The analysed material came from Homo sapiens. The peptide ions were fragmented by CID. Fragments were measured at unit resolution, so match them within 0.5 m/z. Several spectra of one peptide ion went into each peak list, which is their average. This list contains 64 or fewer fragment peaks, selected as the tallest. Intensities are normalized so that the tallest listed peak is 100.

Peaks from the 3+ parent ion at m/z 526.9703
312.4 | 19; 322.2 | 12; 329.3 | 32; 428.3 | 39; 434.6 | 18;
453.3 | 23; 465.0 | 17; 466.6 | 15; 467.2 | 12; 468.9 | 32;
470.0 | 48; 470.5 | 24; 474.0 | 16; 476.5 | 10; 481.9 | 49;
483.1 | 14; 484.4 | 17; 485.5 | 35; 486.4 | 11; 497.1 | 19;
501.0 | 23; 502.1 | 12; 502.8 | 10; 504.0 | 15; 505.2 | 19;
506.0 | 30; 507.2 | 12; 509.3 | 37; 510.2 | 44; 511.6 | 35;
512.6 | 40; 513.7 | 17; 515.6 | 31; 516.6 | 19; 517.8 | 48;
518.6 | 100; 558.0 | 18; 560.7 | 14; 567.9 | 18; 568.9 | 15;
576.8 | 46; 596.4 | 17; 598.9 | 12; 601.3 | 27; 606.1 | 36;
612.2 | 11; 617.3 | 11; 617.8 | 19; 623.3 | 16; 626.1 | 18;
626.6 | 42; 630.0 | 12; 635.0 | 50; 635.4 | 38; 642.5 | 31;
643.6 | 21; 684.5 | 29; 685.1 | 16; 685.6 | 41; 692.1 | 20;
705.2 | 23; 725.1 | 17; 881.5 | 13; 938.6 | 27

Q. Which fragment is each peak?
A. 329.3 y3 | 428.3 y4 | 576.8 b11^2+ | 626.1 b12^2+ or y12-H2O^2+ | 635.0 y12^2+ | 642.5 y6 | 684.5 y13^2+

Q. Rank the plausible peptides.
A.
* NPVGDKLNVITVGPR (98%)

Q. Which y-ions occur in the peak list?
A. y3, y4, y6, y12 and y13.

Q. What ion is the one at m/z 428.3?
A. The ion y4 gives the peak at m/z 428.3; it corresponds to the last 4 residues (VGPR), charge 1+.